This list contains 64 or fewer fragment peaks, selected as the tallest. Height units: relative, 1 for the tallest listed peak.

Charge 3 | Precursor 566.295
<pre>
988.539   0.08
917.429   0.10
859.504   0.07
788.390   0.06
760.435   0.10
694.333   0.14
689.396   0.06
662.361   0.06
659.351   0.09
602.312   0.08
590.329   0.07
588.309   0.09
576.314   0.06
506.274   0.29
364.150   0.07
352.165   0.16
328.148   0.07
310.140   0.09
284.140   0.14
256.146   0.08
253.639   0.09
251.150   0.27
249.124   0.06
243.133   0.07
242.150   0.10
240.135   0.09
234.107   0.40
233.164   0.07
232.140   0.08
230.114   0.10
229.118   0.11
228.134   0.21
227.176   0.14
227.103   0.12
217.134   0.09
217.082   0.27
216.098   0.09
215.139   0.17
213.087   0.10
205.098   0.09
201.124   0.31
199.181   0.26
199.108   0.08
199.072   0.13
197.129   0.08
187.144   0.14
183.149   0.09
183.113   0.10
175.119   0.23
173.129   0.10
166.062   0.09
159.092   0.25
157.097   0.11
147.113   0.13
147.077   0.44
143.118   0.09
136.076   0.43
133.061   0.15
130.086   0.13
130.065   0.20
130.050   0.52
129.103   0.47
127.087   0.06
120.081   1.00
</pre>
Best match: IHKPDPWLSEFLSQ - 75%
Annotation: 147.08 (y1); 234.11 (y2); 251.15 (b2); 602.31 (b10 2+); 130.05 (y1-NH3); 216.10 (y2-H2O); 217.08 (y2-NH3); 310.14 (int(PDP)); 364.15 (int(SEF)); 120.08 (immonium F); 159.09 (immonium W)

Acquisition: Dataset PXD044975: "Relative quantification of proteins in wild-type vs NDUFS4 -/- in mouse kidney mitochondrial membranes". Organism of origin: Mus musculus. The study examines how loss of complex I subunit NDUFS4, in a mouse model of Leigh syndrome, affects complex I structure, assembly and function. This dataset gives label-free relative quantification of proteins in kidney mitochondrial membranes from wild-type and ndufs4 knockout littermates, with repeated injections of one sample per genotype. Recorded for this sample: material: kidney mitochondrial membranes; genotype: wild type; health: healthy; time: age 4-5 weeks. The digestion used trypsin. Fragmentation was carried out by HCD, with Q Exactive HF as the instrument.